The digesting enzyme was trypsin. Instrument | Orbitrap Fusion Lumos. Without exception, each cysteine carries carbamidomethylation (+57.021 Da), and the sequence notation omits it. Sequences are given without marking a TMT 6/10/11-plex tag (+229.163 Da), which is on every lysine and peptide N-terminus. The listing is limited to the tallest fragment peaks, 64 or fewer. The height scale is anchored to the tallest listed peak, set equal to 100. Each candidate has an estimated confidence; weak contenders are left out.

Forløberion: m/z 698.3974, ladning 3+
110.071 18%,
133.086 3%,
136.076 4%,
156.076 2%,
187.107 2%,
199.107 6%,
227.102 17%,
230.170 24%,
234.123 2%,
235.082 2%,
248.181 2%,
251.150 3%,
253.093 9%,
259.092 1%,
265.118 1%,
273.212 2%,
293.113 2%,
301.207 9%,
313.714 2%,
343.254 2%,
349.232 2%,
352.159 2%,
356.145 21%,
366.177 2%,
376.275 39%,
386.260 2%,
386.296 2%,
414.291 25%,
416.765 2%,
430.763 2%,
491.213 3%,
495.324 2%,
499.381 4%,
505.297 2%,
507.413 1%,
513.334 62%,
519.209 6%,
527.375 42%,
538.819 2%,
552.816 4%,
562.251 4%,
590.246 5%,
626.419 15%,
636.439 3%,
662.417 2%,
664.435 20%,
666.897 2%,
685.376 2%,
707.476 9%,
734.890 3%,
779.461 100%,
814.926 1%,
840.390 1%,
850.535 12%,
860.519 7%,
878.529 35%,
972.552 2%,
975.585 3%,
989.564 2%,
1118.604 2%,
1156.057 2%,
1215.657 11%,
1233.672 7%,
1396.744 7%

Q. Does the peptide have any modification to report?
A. No modification to report.

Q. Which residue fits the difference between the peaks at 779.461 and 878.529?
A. The spacing of 99.068 matches valine (V), whose residue mass is 99.068.

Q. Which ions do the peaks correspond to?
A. {"y1": 376.275, "y2": 513.334, "y3": 626.419, "y3(2+)": 313.714, "y4(2+)": 349.232, "y5": 860.519, "y5(2+)": 430.763, "y6": 989.564, "y7": 1118.604, "y8": 1215.657, "b1": 301.207, "b2": 414.291, "b3": 527.375, "b4": 664.435, "b5": 779.461, "b6": 878.529, "b7": 975.585, "b8(2+)": 552.816, "b9": 1233.672, "y2-H2O": 495.324, "a1": 273.212, "a2": 386.296, "a3": 499.381, "a4": 636.439, "a6": 850.535, "internal PE-CO": 199.107, "internal PE": 227.102, "internal IH": 251.150, "internal HD": 253.093, "internal EE": 259.092, "internal EY-CO": 265.118, "internal EY": 293.113, "internal HDV": 352.159, "internal PEE": 356.145, "internal IHD": 366.177, "internal PEEY": 519.209, "internal PEEYA": 590.246, "Imm-H": 110.071, "Imm-Y": 136.076, "tag ion": 230.170}

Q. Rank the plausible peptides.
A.
- ALIHDVPEEYAIHK | high, 99%

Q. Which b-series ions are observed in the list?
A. b1, b2, b3, b4, b5, b6, b7, b8 and b9.

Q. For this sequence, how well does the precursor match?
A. Error -0.9 ppm vs. calculated m/z 698.3980.